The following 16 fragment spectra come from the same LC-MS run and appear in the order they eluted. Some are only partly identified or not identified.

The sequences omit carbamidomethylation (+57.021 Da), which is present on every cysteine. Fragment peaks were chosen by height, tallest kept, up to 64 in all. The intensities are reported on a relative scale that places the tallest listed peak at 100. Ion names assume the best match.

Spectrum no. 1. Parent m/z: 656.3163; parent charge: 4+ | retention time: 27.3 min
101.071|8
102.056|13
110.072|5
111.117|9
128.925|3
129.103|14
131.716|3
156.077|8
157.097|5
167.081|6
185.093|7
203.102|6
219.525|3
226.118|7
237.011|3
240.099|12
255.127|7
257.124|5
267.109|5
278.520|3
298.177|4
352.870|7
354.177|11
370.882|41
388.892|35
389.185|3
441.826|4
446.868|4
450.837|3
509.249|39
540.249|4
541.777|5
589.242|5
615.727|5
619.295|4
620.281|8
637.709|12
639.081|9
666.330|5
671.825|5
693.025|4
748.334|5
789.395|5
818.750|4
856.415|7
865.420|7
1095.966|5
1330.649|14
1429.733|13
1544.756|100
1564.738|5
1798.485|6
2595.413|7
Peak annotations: [(156.077, "y1+"), (509.249, "y4+"), (255.127, "y4++"), (203.102, "b2+"), (1330.649, "b13+"), (1429.733, "b14+"), (1544.756, "b15+"), (267.109, "y2-NH3+"), (620.281, "y5-NH3+"), (748.334, "y6-NH3+"), (185.093, "b2-H2O+"), (298.177, "b3-H2O+"), (541.777, "b11-H2O++"), (856.415, "b17-NH3++"), (226.118, "int QP"), (257.124, "int QQ"), (354.177, "int QQP"), (101.071, "immonium Q"), (102.056, "immonium E"), (110.072, "immonium H")]
Suggested sequence: TTIAKREGAGDTEVDPSEQQPQQH
Confidence: 0.90

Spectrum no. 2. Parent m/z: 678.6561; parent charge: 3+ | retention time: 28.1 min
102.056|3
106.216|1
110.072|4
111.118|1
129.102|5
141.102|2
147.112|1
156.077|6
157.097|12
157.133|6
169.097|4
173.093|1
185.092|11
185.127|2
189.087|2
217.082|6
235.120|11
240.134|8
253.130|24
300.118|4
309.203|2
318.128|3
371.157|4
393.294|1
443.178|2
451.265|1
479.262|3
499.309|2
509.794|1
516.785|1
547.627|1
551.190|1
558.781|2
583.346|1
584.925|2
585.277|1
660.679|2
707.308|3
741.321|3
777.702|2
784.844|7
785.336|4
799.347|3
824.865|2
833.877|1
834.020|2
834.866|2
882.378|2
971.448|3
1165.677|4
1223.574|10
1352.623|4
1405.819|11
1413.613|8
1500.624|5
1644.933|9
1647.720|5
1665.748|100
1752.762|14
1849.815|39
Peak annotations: [(156.077, "y1+"), (253.130, "y2+"), (1223.574, "y12+"), (1352.623, "y13+"), (741.321, "y14++"), (784.844, "y15++"), (1665.748, "y16+"), (1752.762, "y17+"), (584.925, "y17+++"), (1849.815, "y18+"), (185.127, "b2+"), (235.120, "y2-H2O+"), (1647.720, "y16-H2O+"), (824.865, "y16-NH3++"), (157.133, "a2+"), (141.102, "int AP-CO"), (157.097, "int PS-CO"), (169.097, "int AP"), (185.092, "int PS"), (189.087, "int SE-CO"), (217.082, "int SE"), (443.178, "int PSEE"), (102.056, "immonium E"), (110.072, "immonium H")]
Suggested sequence: LAPSPSEEPRQASGSSAEPH
Confidence: 0.90

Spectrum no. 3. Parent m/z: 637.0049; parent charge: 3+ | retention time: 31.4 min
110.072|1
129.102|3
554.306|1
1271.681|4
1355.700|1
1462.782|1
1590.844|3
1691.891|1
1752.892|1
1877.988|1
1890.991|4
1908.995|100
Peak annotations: [(554.306, "y5+"), (1355.700, "b14+"), (1462.782, "y14-NH3+"), (1590.844, "y16-NH3+"), (1691.891, "y17-NH3+"), (1908.995, "precursor+")]
Suggested sequence: (ac)-ASTGASRSLAASPRPPQGR
Confidence: 0.60

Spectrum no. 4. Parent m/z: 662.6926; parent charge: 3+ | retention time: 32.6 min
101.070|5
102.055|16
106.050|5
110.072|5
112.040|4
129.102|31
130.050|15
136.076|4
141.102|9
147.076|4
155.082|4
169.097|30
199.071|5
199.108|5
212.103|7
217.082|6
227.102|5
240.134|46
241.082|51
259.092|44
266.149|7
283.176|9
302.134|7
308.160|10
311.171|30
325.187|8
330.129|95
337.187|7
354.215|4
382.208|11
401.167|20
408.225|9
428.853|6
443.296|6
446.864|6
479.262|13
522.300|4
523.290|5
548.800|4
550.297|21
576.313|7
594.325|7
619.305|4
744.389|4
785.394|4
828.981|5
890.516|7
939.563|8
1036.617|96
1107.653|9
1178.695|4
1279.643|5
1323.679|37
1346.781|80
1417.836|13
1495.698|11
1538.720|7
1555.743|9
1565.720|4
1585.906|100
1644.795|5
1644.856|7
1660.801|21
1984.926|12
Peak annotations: [(443.296, "y4+"), (939.563, "y9+"), (1036.617, "y10+"), (1107.653, "y11+"), (1178.695, "y12+"), (1346.781, "y14+"), (1585.906, "y17+"), (828.981, "y18++"), (130.050, "b1+"), (259.092, "b2+"), (330.129, "b3+"), (401.167, "b4+"), (129.102, "y1-H2O+"), (241.082, "b2-H2O+"), (102.055, "a1+"), (302.134, "a3+"), (141.102, "int AP-CO"), (169.097, "int AP"), (240.134, "int AAP"), (266.149, "int APP"), (311.171, "int AAPA"), (337.187, "int PAAP"), (408.225, "int PAAPA"), (479.262, "int PAAPAA"), (523.290, "int PPAEK"), (594.325, "int PPAEKA")]
Suggested sequence: (ac)-SEAAPAAPAAAPPAEKAPAKK
Confidence: 0.99

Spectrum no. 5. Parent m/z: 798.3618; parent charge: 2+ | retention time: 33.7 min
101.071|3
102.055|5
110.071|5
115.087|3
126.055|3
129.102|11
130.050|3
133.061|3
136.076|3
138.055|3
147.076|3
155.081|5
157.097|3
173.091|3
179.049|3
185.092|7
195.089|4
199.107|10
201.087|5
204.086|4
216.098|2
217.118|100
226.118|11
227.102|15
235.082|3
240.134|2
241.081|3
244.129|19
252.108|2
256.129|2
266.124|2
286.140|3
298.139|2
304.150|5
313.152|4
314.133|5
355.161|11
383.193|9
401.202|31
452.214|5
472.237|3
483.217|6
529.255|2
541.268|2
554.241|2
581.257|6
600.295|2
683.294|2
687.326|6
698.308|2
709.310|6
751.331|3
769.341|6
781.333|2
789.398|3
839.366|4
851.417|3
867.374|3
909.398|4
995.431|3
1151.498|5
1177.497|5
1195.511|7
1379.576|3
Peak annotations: [(217.118, "y2+"), (304.150, "y3+"), (401.202, "y4+"), (472.237, "y5+"), (529.255, "y6+"), (600.295, "y7+"), (687.326, "y8+"), (201.087, "b2+"), (298.139, "b3+"), (781.333, "b7+"), (909.398, "b9+"), (1195.511, "b13+"), (102.055, "y1-H2O+"), (199.107, "y2-H2O+"), (286.140, "y3-H2O+"), (383.193, "y4-H2O+"), (1177.497, "b13-H2O+"), (173.091, "a2+"), (157.097, "int PS-CO"), (185.092, "int PS"), (216.098, "int GAS"), (226.118, "int PQ"), (227.102, "int EP"), (256.129, "int APS"), (313.152, "int GAPS"), (355.161, "int EPQ"), (452.214, "int PEPQ"), (483.217, "int PQEGA"), (581.257, "int PEPQE"), (101.071, "immonium Q")]
Suggested sequence: AEPEPQEGASAGAPSPT
Confidence: 0.99

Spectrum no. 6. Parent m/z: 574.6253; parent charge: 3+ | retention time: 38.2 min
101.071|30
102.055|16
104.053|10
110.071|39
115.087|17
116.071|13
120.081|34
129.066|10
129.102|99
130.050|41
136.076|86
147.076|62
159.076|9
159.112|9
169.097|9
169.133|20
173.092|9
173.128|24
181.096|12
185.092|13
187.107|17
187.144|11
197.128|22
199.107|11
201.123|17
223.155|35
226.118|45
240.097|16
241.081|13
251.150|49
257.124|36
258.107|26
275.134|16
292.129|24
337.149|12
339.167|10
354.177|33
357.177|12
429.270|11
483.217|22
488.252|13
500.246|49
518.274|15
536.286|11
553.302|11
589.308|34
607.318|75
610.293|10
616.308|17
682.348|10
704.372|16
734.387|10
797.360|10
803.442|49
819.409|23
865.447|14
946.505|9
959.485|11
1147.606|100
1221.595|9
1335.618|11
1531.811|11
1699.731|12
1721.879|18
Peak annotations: [(147.076, "y1+"), (275.134, "y2+"), (500.246, "y4+"), (251.150, "b2+"), (536.286, "b5+"), (607.318, "b6+"), (704.372, "b7+"), (803.442, "b8+"), (129.066, "y1-H2O+"), (130.050, "y1-NH3+"), (257.124, "y2-H2O+"), (258.107, "y2-NH3+"), (483.217, "y4-NH3+"), (518.274, "b5-H2O+"), (589.308, "b6-H2O+"), (223.155, "a2+"), (159.076, "int SA"), (169.097, "int AP"), (169.133, "int PV-CO"), (181.096, "int PT-H2O"), (197.128, "int PV"), (199.107, "int PT"), (226.118, "int QP"), (292.129, "int YQ"), (354.177, "int QQP"), (357.177, "int PTSA"), (488.252, "int PVYQ"), (616.308, "int PVYQQ"), (101.071, "immonium Q"), (110.071, "immonium H"), (136.076, "immonium Y")]
Suggested sequence: HIPTSAPVYQQPQQQ
Confidence: 0.99

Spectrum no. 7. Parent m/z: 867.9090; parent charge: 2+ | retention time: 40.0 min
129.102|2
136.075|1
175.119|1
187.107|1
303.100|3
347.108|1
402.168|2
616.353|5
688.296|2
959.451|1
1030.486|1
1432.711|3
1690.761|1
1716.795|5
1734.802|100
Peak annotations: [(175.119, "y1+"), (616.353, "y5+"), (1432.711, "y14+"), (303.100, "b2+"), (402.168, "b3+"), (688.296, "b6+"), (959.451, "y9-NH3+"), (1030.486, "y10-NH3+"), (1734.802, "precursor+")]
Suggested sequence: (ac)-MEVSQAASGTDGVRER
Confidence: 0.90

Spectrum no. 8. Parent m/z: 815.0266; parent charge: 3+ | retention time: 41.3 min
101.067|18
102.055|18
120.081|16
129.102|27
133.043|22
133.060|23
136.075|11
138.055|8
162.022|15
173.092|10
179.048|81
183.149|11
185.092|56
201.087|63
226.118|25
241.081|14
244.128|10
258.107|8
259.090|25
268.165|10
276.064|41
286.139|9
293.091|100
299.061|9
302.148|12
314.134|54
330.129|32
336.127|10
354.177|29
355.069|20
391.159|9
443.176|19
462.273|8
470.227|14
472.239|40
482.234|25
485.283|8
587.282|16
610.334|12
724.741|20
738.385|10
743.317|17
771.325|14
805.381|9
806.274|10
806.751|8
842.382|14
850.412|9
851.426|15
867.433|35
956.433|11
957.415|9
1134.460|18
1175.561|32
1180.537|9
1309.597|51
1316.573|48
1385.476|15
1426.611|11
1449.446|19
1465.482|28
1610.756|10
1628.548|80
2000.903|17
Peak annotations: [(179.048, "y1+"), (293.091, "y2+"), (1134.460, "y11+"), (2000.903, "y18+"), (185.092, "b2+"), (314.134, "b3+"), (443.176, "b4+"), (1309.597, "b11+"), (276.064, "y2-NH3+"), (286.139, "a3+"), (268.165, "int PLG"), (330.129, "int AEE"), (354.177, "int PQQ"), (470.227, "int PLGSD"), (482.234, "int PQQQ"), (610.334, "int PQQQK"), (738.385, "int PQQQKQ"), (102.055, "immonium E"), (133.043, "immonium C(cam)")]
Suggested sequence: (ac)-AAEEPQQQKQEPLGSDSEGVNC
Confidence: 0.90

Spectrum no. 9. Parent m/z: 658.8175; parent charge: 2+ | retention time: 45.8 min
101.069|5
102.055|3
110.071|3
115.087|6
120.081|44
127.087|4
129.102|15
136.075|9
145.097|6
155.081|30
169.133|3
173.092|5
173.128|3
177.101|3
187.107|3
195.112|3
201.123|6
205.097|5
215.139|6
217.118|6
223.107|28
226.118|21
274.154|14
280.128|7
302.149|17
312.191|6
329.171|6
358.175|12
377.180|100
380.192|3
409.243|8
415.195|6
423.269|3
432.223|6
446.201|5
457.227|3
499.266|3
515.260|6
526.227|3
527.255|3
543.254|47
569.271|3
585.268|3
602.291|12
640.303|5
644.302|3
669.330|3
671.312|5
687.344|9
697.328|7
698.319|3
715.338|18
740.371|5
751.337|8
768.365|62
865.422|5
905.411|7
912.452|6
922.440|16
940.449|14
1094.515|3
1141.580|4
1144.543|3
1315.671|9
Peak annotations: [(223.107, "y2+"), (280.128, "y3+"), (377.180, "y4+"), (602.291, "y6+"), (1144.543, "y11+"), (173.092, "b2+"), (715.338, "b7+"), (940.449, "b9+"), (1094.515, "b11+"), (205.097, "y2-H2O+"), (585.268, "y6-NH3+"), (155.081, "b2-H2O+"), (569.271, "b6-H2O+"), (697.328, "b7-H2O+"), (698.319, "b7-NH3+"), (922.440, "b9-H2O+"), (145.097, "a2+"), (687.344, "a7+"), (912.452, "a9+"), (195.112, "int PP"), (226.118, "int QP"), (302.149, "int PGF"), (358.175, "int PPY"), (380.192, "int PQPG"), (415.195, "int PPYG"), (446.201, "int PYGQ"), (543.254, "int PPYGQ"), (640.303, "int PPYGQP"), (671.312, "int PYGQPQ"), (101.069, "immonium Q"), (120.081, "immonium F"), (136.075, "immonium Y")]
Suggested sequence: TAPPYGQPQPGFG
Confidence: 0.90

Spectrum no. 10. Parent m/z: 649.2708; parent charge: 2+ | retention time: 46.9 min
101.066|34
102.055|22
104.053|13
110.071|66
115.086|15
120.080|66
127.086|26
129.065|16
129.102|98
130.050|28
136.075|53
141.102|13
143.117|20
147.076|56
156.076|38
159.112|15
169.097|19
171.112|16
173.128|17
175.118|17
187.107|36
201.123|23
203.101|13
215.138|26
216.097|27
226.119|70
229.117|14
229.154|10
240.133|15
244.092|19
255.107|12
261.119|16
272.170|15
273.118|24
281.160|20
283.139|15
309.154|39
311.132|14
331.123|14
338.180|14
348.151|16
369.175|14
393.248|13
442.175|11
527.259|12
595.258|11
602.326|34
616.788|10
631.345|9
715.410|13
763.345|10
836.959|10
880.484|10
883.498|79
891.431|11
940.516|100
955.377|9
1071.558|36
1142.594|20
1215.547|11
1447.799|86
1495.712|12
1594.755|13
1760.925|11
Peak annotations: [(147.076, "y1+"), (261.119, "y2+"), (348.151, "y3+"), (763.345, "y8+"), (273.118, "b3+"), (129.065, "y1-H2O+"), (130.050, "y1-NH3+"), (244.092, "y2-NH3+"), (331.123, "y3-NH3+"), (255.107, "b3-H2O+"), (104.053, "immonium M")]
Suggested sequence: GSQMMGGMGLSNQ
Confidence: 0.90
Probable second peptide in the scan: GPAMGPALGAGIER (2+), giving y1+ 175.118, b3+ 226.119, y6+ 602.326, y7+ 715.410, y9+ 883.498, y10+ 940.516, y11+ 1071.558, y12+ 1142.594

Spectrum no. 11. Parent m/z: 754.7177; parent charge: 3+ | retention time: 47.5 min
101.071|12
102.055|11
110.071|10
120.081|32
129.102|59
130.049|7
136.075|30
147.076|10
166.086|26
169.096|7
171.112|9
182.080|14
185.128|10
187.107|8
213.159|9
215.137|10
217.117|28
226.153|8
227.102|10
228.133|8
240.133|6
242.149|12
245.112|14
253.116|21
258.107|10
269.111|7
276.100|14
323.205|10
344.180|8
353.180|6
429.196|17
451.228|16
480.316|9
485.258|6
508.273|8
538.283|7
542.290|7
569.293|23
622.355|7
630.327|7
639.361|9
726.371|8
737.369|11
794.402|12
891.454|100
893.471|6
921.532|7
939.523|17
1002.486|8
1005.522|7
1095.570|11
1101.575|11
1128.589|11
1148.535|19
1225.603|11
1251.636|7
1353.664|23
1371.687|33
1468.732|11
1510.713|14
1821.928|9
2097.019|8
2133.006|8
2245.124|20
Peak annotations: [(166.086, "y1+"), (253.116, "y2+"), (794.402, "y7+"), (891.454, "y8+"), (630.327, "b5+"), (508.273, "b8++"), (1128.589, "b9+"), (1371.687, "b11+"), (1468.732, "b12+"), (1821.928, "b15+"), (1005.522, "b17++"), (1002.486, "y9-H2O+"), (1225.603, "b10-NH3+"), (1353.664, "b11-H2O+"), (726.371, "b12-NH3++"), (323.205, "int PPK"), (542.290, "int PKQST"), (101.071, "immonium Q"), (102.055, "immonium E"), (120.081, "immonium F")]
Suggested sequence: KMLQEKQELNEPPKQSTSF
Confidence: 0.90

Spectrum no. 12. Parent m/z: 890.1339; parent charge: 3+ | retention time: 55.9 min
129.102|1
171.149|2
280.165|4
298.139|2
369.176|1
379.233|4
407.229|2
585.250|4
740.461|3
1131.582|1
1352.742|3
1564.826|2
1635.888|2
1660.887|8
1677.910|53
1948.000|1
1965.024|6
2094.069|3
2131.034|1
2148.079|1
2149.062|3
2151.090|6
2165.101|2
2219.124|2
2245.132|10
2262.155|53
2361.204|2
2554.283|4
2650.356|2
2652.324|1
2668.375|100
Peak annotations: [(1352.742, "y11+"), (1677.910, "y14+"), (1965.024, "y17+"), (2094.069, "y18+"), (2165.101, "y19+"), (2262.155, "y20+"), (1131.582, "y20++"), (2361.204, "y21+"), (407.229, "b4+"), (1660.887, "y14-NH3+"), (1948.000, "y17-NH3+"), (2148.079, "y19-NH3+"), (2245.132, "y20-NH3+"), (280.165, "a3+"), (379.233, "a4+"), (2668.375, "precursor+"), (298.139, "int PAE"), (369.176, "int PAEA"), (585.250, "int PAEATD")]
Suggested sequence: (pyro)-QPVVPAEATDPVEQRAQEAPRRQL
Confidence: 0.90

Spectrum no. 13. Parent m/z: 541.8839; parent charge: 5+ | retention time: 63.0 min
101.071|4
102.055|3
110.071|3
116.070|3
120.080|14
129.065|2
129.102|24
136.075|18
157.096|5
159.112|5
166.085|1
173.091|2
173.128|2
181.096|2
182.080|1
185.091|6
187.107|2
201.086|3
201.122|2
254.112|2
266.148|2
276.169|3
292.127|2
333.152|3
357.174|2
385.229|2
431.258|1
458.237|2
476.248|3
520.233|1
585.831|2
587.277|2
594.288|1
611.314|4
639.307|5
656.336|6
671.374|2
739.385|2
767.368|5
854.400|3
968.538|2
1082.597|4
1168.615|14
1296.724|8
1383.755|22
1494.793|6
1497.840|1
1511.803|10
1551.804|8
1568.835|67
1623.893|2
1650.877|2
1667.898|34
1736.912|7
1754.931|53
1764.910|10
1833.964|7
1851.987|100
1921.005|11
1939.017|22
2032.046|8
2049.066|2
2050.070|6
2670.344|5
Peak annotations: [(385.229, "y3+"), (1296.724, "y10+"), (1383.755, "y11+"), (1511.803, "y12+"), (1568.835, "y13+"), (1667.898, "y14+"), (1754.931, "y15+"), (1851.987, "y16+"), (1939.017, "y17+"), (276.169, "b2+"), (476.248, "b4+"), (639.307, "b5+"), (767.368, "b6+"), (854.400, "b7+"), (671.374, "y5-NH3+"), (1494.793, "y12-NH3+"), (1551.804, "y13-NH3+"), (1650.877, "y14-NH3+"), (1736.912, "y15-H2O+"), (1833.964, "y16-H2O+"), (1921.005, "y17-H2O+"), (2049.066, "y18-H2O+"), (458.237, "b4-H2O+"), (611.314, "a5+"), (129.102, "int VG-CO"), (157.096, "int VG"), (159.112, "int SV-CO"), (173.091, "int AE-CO"), (185.091, "int SP"), (187.107, "int SV"), (201.086, "int AE"), (292.127, "int YQ"), (101.071, "immonium Q"), (102.055, "immonium E"), (120.080, "immonium F"), (136.075, "immonium Y")]
Suggested sequence: FKAEYQSPSVGQSKGYFLFRPRN-(amid)
Confidence: 0.99

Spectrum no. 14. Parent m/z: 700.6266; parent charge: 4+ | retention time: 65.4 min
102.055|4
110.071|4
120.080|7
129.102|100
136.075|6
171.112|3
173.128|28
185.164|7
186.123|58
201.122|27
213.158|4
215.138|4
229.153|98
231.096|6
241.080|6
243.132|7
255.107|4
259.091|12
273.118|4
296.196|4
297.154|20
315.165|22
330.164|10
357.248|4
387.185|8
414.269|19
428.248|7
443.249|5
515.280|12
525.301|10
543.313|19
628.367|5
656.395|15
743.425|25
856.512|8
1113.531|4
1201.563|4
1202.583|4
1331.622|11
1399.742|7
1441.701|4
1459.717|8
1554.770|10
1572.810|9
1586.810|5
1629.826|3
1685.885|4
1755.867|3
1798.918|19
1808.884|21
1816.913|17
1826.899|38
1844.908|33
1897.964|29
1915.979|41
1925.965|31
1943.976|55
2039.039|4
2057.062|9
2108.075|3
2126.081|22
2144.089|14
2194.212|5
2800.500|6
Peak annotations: [(428.248, "b4+"), (515.280, "b5+"), (628.367, "b6+"), (1925.965, "b16+"), (1897.964, "a16+"), (102.055, "immonium E"), (110.071, "immonium H"), (120.080, "immonium F")]
Suggested sequence: KEIGSLEEFFKDIKTCHLPLNPAL
Confidence: 0.50

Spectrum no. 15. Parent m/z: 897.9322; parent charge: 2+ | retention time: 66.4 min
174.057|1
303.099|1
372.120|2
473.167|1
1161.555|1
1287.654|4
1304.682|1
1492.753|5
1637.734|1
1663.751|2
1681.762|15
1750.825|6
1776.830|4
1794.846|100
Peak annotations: [(1304.682, "y10+"), (1492.753, "y12+"), (174.057, "b1+"), (303.099, "b2+"), (1663.751, "b13+"), (1287.654, "y10-NH3+"), (372.120, "b3-H2O+"), (473.167, "b4-H2O+"), (1794.846, "precursor+")]
Suggested sequence: (ac)-MESTPFNRRQWTSL
Confidence: 0.90

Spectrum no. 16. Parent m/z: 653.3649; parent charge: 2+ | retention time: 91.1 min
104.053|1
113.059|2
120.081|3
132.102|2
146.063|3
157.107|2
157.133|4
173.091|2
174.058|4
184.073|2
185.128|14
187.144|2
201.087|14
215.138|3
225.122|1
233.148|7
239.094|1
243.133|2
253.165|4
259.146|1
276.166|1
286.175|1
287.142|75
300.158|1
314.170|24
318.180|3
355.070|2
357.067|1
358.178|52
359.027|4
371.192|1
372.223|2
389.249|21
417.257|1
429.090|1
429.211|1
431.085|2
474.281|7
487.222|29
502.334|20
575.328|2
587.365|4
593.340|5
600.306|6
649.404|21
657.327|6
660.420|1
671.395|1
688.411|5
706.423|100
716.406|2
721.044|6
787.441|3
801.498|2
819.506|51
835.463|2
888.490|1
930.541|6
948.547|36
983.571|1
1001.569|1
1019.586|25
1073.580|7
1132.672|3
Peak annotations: [(132.102, "y1+"), (233.148, "y2+"), (389.249, "y3+"), (502.334, "y4+"), (649.404, "y5+"), (706.423, "y6+"), (819.506, "y7+"), (948.547, "y8+"), (1019.586, "y9+"), (1132.672, "y10+"), (174.058, "b1+"), (287.142, "b2+"), (358.178, "b3+"), (487.222, "b4+"), (600.306, "b5+"), (657.327, "b6+"), (1073.580, "b9+"), (215.138, "y2-H2O+"), (372.223, "y3-NH3+"), (688.411, "y6-H2O+"), (801.498, "y7-H2O+"), (930.541, "y8-H2O+"), (1001.569, "y9-H2O+"), (146.063, "a1+"), (259.146, "a2+"), (157.133, "int LA-CO"), (173.091, "int AE-CO"), (185.128, "int LA"), (201.087, "int AE"), (225.122, "int EL-H2O"), (243.133, "int EL"), (314.170, "int LAE"), (318.180, "int LGF"), (371.192, "int AELG"), (417.257, "int FIR"), (474.281, "int GFIR"), (104.053, "immonium M"), (120.081, "immonium F")]
Suggested sequence: (ac)-MLAELGFIRTI
Confidence: 0.99

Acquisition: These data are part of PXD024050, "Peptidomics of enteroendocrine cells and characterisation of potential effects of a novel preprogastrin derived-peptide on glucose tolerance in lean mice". The sample analysed here came from Mus musculus. The analysis was done without digesting the sample with a protease. These spectra were measured on Q Exactive.